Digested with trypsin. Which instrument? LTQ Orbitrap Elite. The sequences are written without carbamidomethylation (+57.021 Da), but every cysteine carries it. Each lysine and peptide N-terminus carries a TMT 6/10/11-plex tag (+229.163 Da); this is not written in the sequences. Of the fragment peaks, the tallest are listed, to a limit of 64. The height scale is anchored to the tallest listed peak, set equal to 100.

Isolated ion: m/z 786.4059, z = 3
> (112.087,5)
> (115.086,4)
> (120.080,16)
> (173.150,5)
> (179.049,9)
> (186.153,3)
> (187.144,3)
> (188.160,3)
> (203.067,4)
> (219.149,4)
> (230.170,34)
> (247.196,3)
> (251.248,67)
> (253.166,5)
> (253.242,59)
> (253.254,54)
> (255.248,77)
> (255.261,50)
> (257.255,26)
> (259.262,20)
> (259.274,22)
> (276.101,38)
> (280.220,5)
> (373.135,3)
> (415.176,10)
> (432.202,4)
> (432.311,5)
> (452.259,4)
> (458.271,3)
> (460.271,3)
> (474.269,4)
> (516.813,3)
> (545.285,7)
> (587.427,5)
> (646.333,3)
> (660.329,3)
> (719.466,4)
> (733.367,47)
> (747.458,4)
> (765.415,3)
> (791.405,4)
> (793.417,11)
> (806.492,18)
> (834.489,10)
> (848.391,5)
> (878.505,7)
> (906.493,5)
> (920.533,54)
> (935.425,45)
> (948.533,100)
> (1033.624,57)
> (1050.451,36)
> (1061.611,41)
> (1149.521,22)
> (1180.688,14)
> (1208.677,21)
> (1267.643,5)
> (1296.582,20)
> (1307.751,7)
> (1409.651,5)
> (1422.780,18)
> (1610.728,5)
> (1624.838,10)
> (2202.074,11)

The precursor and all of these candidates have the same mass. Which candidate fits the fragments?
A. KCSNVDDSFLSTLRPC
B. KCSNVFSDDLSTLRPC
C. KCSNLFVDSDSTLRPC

C, that is, KCSNLFVDSDSTLRPC. Matched b and y ions stand at 13 for A, 13 for B and 20 for C.

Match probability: 99%
Explained peaks:
mz,ion
112.087,immonium R-17
120.080,immonium F
179.049,y1
203.067,internal DS
230.170,whole tag
276.101,y2
415.176,y3-17
432.202,y3
458.271,internal STLR
474.269,internal NLFV
545.285,y4
587.427,b1
646.333,y5
719.466,a2
733.367,y6
747.458,b2
806.492,a3
834.489,b3
848.391,y7
920.533,a4
935.425,y8
948.533,b4
1033.624,a5
1050.451,y9
1061.611,b5
1149.521,y10
1180.688,a6
1208.677,b6
1296.582,y11
1307.751,b7
1422.780,b8
1624.838,b10